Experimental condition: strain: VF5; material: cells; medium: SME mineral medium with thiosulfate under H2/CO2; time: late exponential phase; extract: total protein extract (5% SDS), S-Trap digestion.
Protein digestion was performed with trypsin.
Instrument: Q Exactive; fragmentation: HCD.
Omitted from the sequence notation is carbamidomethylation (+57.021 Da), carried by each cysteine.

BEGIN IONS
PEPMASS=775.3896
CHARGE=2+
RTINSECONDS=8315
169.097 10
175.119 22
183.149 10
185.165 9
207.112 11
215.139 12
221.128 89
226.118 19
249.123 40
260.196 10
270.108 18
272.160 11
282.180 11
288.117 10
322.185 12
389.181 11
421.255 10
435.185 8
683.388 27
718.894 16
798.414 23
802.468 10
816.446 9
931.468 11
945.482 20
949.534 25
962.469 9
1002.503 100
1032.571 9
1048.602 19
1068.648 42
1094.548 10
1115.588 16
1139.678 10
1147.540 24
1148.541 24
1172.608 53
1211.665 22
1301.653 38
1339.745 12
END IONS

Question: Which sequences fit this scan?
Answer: TFEGLGFDYVVFR
Confidence: very high
Not ruled out: none

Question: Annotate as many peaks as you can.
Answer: y1 (175.119), y2 (322.185), y3 (421.255), y5 (683.388), y6 (798.414), y7 (945.482), y8 (1002.503), y9 (1115.588), y10 (1172.608), y11 (1301.653), b2 (249.123), b4 (435.185), a2 (221.128)

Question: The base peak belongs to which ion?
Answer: The signal at m/z 1002.503 is annotated y8: the last 8 residues (GFDYVVFR), charge 1+.

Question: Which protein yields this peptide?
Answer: Aspartate carbamoyltransferase catalytic subunit (pyrB, O66726), residues 85 to 97.

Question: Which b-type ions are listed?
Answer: b2 and b4.

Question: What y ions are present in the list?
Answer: y1, y2, y3, y5, y6, y7, y8, y9, y10 and y11.